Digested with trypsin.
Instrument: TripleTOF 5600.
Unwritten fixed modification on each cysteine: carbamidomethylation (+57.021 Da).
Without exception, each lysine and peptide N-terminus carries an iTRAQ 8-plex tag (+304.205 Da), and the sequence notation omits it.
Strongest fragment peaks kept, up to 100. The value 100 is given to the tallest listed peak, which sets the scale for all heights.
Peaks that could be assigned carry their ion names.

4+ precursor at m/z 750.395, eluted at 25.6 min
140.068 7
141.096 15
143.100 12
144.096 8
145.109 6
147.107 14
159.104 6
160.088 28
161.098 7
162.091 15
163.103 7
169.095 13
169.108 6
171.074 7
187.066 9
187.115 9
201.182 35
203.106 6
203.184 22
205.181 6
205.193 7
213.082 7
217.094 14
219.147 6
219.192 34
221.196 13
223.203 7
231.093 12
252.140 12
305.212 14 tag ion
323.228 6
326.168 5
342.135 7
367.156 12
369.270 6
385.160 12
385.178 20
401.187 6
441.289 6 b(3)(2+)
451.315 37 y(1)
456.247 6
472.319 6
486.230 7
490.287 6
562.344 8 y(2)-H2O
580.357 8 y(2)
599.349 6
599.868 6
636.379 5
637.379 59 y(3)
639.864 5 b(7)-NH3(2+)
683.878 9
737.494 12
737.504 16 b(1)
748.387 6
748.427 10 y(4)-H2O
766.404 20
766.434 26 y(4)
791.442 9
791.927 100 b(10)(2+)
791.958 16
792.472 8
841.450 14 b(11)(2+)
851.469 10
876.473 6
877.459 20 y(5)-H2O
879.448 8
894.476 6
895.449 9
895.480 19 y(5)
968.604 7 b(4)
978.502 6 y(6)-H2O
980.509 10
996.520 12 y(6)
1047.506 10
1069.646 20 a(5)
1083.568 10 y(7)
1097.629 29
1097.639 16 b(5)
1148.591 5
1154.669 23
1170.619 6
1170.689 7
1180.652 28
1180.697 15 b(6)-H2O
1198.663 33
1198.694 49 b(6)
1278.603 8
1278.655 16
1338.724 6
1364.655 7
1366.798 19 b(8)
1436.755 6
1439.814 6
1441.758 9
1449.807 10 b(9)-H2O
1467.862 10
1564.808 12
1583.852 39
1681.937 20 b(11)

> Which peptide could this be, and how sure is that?
KGSSETPATDVFSSTEEGEK
How sure: secure